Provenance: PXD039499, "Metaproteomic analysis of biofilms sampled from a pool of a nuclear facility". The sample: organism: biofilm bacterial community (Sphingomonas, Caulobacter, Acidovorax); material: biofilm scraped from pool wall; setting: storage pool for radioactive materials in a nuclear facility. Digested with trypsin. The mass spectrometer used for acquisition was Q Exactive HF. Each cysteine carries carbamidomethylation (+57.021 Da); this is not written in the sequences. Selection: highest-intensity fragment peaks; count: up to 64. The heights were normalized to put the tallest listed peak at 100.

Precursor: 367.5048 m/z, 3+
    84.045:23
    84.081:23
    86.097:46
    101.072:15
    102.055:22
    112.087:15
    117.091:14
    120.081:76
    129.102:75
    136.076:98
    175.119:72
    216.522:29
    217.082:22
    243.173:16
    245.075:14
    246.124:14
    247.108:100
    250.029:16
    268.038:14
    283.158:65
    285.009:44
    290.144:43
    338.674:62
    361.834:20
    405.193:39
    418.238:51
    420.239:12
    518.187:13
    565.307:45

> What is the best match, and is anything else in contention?
QYDEFKDR [near certain, 99%]

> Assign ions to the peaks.
84.045 -> Imm-E-H2O, 84.081 -> Imm-K-NH3, 101.072 -> a1+, 102.055 -> Imm-E, 112.087 -> Imm-R-NH3, 120.081 -> Imm-F, 136.076 -> Imm-Y, 175.119 -> y1+, 217.082 -> internal-DE-CO, 245.075 -> internal-DE, 283.158 -> y4++, 290.144 -> y2+, 338.674 -> y5-H2O++, 361.834 -> prec-NH3+++, 405.193 -> y6++, 418.238 -> y3+, 518.187 -> b4-H2O+, 565.307 -> y4+

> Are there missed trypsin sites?
1 left uncut: after K6.

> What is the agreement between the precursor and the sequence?
The calculated value is m/z 367.5051, and the resulting error is -0.8 ppm.

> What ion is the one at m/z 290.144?
m/z 290.144: y2+, the last 2 residues (DR), charge 1+.